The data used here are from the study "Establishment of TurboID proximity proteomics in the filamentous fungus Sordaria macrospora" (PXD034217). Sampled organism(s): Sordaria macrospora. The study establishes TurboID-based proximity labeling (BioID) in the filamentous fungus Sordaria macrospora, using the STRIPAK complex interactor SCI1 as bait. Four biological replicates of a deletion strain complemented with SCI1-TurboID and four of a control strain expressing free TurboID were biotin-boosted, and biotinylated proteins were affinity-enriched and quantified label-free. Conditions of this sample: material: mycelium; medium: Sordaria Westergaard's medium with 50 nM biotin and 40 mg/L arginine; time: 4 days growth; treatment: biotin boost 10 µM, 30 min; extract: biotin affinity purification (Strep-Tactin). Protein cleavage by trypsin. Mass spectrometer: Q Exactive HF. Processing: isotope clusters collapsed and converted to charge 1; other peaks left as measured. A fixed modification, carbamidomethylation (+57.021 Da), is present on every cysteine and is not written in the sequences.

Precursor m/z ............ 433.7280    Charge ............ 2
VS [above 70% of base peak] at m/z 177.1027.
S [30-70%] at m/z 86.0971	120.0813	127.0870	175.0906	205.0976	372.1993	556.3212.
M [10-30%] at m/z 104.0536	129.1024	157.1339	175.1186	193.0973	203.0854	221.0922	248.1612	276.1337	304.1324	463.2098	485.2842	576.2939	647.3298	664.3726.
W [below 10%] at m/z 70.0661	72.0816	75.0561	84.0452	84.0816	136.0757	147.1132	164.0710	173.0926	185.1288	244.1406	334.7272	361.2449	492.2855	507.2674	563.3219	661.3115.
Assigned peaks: 147.1132: y1, 248.1612: y2, 361.2449: y3, 492.2855: y4, 563.3219: y5, 664.3726: y6, 203.0854: b2, 304.1324: b3, 129.1024: y1-H2O, 175.0906: a2, 84.0816: imm(K-NH3), 86.0971: imm(L/I), 104.0536: imm(M)
Ranking:
1) AMTAMITK 99%
Modifications: none; Formula: C36H67N9O11S2; Error: +1.5 ppm; Backbone bonds with an ion: 6 of 7; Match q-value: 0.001